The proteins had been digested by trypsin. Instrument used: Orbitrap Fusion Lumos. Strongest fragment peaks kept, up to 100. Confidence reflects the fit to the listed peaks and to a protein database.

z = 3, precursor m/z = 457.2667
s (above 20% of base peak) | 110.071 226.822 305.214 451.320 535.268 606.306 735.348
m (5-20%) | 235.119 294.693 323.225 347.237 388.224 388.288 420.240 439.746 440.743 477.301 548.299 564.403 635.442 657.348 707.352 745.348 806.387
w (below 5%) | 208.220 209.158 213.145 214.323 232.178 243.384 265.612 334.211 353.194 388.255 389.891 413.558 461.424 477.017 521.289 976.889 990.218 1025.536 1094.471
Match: (tmtpro)-DDAEALK(tmtpro) [near certain, 99%]
Mods: a TMTpro tag on the N-terminus and a TMTpro tag on K7
Calculated monoisotopic mass: 1368.7746 Da
Error: +2.7 ppm
Intensity explained: 52%
Bonds covered: 6 of 6
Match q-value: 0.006
Neutral mass: 1368.778 Da
Order not fixed by the main ion series: none
Peaks accounted for:
intact tag 305.214
b(1) 420.240
y(1) 451.320
b(2) 535.268
y(2) 564.403
b(3) 606.306
y(3) 635.442
a(4) 707.352
b(4) 735.348
b(5) 806.387